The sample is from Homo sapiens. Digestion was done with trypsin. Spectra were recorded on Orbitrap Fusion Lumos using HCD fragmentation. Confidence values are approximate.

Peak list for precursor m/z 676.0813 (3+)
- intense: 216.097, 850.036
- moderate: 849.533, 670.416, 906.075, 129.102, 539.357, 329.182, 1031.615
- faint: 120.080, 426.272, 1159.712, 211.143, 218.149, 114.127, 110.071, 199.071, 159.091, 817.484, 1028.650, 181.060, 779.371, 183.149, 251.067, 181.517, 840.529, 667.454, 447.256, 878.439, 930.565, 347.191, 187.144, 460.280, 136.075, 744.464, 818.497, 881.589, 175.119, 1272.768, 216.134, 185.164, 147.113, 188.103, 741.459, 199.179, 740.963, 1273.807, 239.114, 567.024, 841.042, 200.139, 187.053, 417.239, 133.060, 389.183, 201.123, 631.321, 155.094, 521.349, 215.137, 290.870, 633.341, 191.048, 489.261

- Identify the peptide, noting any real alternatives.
  1. SQIPLSKIKTLFPLIEAK - 0.99

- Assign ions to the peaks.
  120.080 = immonium F | 129.102 = y1-H2O | 147.113 = y1 | 183.149 = int IP-CO | 187.144 = int TL-CO | 188.103 = a2 | 199.071 = b2-NH3 | 200.139 = y2-H2O | 201.123 = y2-NH3 | 211.143 = int IP | 215.137 = int TL | 216.097 = b2 | 216.134 = int SK | 218.149 = y2 | 329.182 = b3 | 347.191 = y3 | 426.272 = int PLSK | 460.280 = y4 | 539.357 = int PLSKI | 667.454 = int PLSKIK | 670.416 = y6 | 744.464 = y13^2+ | 817.484 = y7 | 840.529 = b15^2+ | 849.533 = y15^2+ | 850.036 = y15^2+ 13C | 906.075 = y16^2+ | 930.565 = y8 | 1031.615 = y9 | 1159.712 = y10

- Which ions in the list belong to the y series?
  y1, y2, y3, y4, y6, y7, y8, y9, y10, y13, y15 and y16.

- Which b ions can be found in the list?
  b2, b3 and b15.

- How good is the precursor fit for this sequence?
  Compared with the calculated m/z (676.0819), the error amounts to -0.9 ppm.